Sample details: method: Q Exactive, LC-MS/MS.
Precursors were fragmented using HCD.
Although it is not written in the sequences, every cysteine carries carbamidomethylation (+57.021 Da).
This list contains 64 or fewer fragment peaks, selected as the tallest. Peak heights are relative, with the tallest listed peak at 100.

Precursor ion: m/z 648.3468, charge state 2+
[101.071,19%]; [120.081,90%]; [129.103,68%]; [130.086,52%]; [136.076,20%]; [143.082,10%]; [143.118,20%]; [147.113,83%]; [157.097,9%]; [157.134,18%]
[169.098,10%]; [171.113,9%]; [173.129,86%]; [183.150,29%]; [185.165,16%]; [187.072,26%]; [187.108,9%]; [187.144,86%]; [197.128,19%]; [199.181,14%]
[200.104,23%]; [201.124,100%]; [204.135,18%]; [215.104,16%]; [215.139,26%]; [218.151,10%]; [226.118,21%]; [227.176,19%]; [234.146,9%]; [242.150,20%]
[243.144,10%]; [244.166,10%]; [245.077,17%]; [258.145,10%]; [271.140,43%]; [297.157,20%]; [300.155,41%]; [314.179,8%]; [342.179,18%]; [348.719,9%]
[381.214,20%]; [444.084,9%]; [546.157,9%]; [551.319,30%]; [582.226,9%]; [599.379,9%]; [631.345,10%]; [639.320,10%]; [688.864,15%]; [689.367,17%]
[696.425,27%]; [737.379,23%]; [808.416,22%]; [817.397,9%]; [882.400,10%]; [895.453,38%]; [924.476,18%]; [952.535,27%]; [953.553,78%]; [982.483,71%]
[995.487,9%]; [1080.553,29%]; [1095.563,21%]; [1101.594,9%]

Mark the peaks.
147.113 = y1 +K; 234.146 = y2 +S; 381.214 = y3 +F; 551.319 = y5 +GL; 737.379 = y7 +GE; 808.416 = y8 +A; 895.453 = y9 +S; 982.483 = y10 +S; 1095.563 = y11 +I; 201.124 = b2 +SL; 129.103 = y1-H2O; 130.086 = y1-NH3; 173.129 = a2; 300.155 = EGL internal; 120.081 = F immonium

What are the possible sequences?
1. SLISSAGEGLFSK - 0.99

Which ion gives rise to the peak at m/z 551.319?
The ion observed at m/z 551.319 is y5. It represents the last 5 residues (GLFSK), charge 1+.

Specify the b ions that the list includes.
b2.

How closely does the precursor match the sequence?
A theoretical m/z of 648.3457 puts the error at +1.7 ppm.

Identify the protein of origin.
Histone-lysine N-methyltransferase SETD7 (SETD7, Q8WTS6), residues 221 to 233.